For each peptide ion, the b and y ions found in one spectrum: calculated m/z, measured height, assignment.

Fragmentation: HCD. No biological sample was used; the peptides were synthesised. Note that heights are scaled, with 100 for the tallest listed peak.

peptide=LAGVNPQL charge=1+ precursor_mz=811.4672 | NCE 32
185.1284	5	b2
242.1499	18	b3
260.1605	12	y2
341.2183	6	b4
357.2133	100	y3
455.2613	13	b5
471.2562	17	y4
680.3726	3	b7

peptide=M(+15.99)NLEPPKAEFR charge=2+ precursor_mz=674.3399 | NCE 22
175.1190	3	y1
262.0856	18	b2
322.1874	26	y2
375.1697	30	b3
422.7374	10	y7++
451.2299	1	y3
504.2122	54	b4
522.2671	5	y4
543.8007	5	y9++
600.8222	1	y10++
747.4148	4	y6
844.4676	100	y7
973.5101	21	y8
1026.4924	18	b9
1086.5942	6	y9
1173.5609	1	b10

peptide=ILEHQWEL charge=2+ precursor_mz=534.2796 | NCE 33
132.1019	100	y1
227.1754	27	b2
356.2180	5	b3
404.2110	10	b6++
468.7323	5	b7++
493.2769	35	b4
621.3355	86	b5
712.3413	9	y5
807.4148	88	b6
841.3839	12	y6
936.4574	48	b7
954.4680	14	y7

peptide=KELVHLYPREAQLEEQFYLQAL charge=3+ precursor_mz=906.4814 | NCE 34
132.1019	34	y1
203.1390	27	y2
258.1448	5	b2
331.1976	9	y3
360.7238	2	b6++
371.2289	4	b3
444.2816	2	y4
470.2973	12	b4
607.3562	19	b5
668.8723	3	b11++
720.4403	15	b6
732.9016	17	b12++
789.4435	18	b13++
853.9648	33	b14++
883.5036	12	b7
918.4861	41	b15++
982.5154	100	b16++
1056.0497	67	b17++
1124.5735	7	y18++
1137.5813	28	b18++
1194.1233	10	b19++

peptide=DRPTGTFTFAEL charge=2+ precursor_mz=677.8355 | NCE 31
132.1019	30	y1
261.1445	25	y2
272.1353	17	b2
332.1816	12	y3
388.1903	5	b7++
438.7141	47	b8++
470.2358	6	b4
479.2500	3	y4
512.2484	27	b9++
527.2573	3	b5
547.7669	28	b10++
612.2882	8	b11++
628.3049	20	b6
775.3734	41	b7
876.4210	100	b8
1023.4894	77	b9
1094.5265	97	b10
1223.5691	30	b11

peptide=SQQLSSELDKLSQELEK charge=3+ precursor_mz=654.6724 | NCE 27
147.1128	4	y1
216.0979	65	b2
276.1554	4	y2
344.1565	20	b3
389.2395	3	y3
457.2405	6	b4
487.7795	3	y8++
518.2820	2	y4
544.2725	1	b5
545.2930	3	y9++
601.8350	5	y10++
631.3046	1	b6
646.3406	3	y5
666.3563	4	y11++
709.8723	13	y12++
733.3727	9	y6
753.3883	67	y13++
809.9304	66	y14++
846.4567	5	y7
873.9597	100	y15++
974.5517	2	y8
1089.5786	3	y9
1202.6627	2	y10

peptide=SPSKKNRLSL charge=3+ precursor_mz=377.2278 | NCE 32
132.1019	21	y1
185.0921	20	b2
219.1339	16	y2
365.7321	10	y6++
399.7327	4	b7++
429.7796	25	y7++
456.2747	17	b8++
473.2956	88	y8++
488.3191	8	y4
499.7907	4	b9++
521.8220	43	y9++
602.3621	61	y5
730.4570	100	y6
858.5519	14	y7
945.5840	34	y8

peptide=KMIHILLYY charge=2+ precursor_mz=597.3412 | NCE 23
182.0812	65	y1
260.1427	1	b2
345.1445	65	y2
368.7306	5	b6++
373.2268	6	b3
425.2726	31	b7++
458.2286	8	y3
506.8043	100	b8++
510.2857	8	b4
571.3126	7	y4
623.3698	17	b5
684.3967	2	y5
736.4539	20	b6
849.5379	70	b7
934.5397	2	y7
1012.6012	28	b8
1065.5802	3	y8

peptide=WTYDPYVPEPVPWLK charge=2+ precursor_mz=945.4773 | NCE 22
260.1969	2	y2
288.1343	20	b2
451.1976	3	b3
543.3289	28	y4
566.2245	41	b4
662.8687	11	y11++
663.2773	1	b5
720.3821	2	y12++
739.4501	7	y6
801.9138	5	y13++
826.3406	6	b6
868.4927	1	y7
925.4091	52	b7
965.5455	100	y8
1064.6139	8	y9
1151.5044	2	b9
1227.6772	4	y10
1324.7300	46	y11
1347.6256	10	b11
1439.7570	9	y12
1602.8203	7	y13
1743.8417	1	b14

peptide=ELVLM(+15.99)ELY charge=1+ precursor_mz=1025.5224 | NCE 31
182.0812	17	y1
243.1339	94	b2
295.1652	8	y2
342.2024	100	b3
455.2864	36	b4
571.2432	11	y4
602.3218	51	b5
731.3644	56	b6
844.4485	8	b7